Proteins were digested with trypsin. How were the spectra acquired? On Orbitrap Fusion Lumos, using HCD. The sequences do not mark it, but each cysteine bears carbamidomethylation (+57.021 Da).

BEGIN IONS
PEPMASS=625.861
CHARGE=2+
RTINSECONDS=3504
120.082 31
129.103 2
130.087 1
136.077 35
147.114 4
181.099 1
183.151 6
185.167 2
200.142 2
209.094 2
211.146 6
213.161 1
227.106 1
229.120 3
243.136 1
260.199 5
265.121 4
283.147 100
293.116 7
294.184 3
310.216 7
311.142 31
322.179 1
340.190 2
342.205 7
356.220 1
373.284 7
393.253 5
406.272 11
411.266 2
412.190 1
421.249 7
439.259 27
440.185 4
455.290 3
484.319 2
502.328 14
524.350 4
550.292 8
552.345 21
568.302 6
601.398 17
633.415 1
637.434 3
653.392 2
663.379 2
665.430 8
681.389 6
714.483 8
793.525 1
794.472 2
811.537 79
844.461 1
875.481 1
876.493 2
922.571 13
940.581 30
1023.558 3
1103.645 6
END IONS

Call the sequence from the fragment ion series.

The neutral mass calculated from the precursor m/z 625.861 and charge 2+ is 1249.707 Da.

Reading from the C-terminal end, the y series starts at water plus a proton (19.018):
y1 147.114: +128.096 = K
y2 260.199: +113.085 = L/I
y3 373.284: +113.085 = L/I
y4 502.328: +129.044 = E
y5 601.398: +99.070 = V
y6 714.483: +113.085 = L/I
y7 811.537: +97.054 = P
y8 940.581: +129.044 = E
y9 1103.645: +163.064 = Y
Last y -> MH+ (whole peptide): 147.07 = F

The b series goes from the N-terminus, and its starting value is a proton (1.007):
b2 311.142: +310.135 = maybe F + Y; order not shown
b3 440.185: +129.043 = E

The peptide that matches is FYEPIVEILK, with a calculated mass of 1249.696 Da. Telling L from I takes more than these masses.

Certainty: firm
Fragment matches:
120.082,Imm-F
129.103,y1-H2O
130.087,y1-NH3
136.077,Imm-Y
147.114,y1
183.151,internal-PI-CO
185.167,internal-IV-CO
209.094,internal-EP-H2O
211.146,internal-PI
213.161,internal-IV
227.106,internal-EP
229.120,internal-VE
243.136,internal-EI
260.199,y2
265.121,internal-YE-CO
283.147,a2
293.116,internal-YE
310.216,internal-PIV
311.142,b2
322.179,internal-EPI-H2O
340.190,internal-EPI
342.205,internal-IVE
356.220,internal-EIL
373.284,y3
406.272,y7^2
412.190,a3
439.259,internal-EPIV
440.185,b3
455.290,internal-IVEI
484.319,y4-H2O
502.328,y4
552.345,internal-PIVEI
601.398,y5
665.430,internal-PIVEIL
714.483,y6
793.525,y7-H2O
811.537,y7
922.571,y8-H2O
940.581,y8
1103.645,y9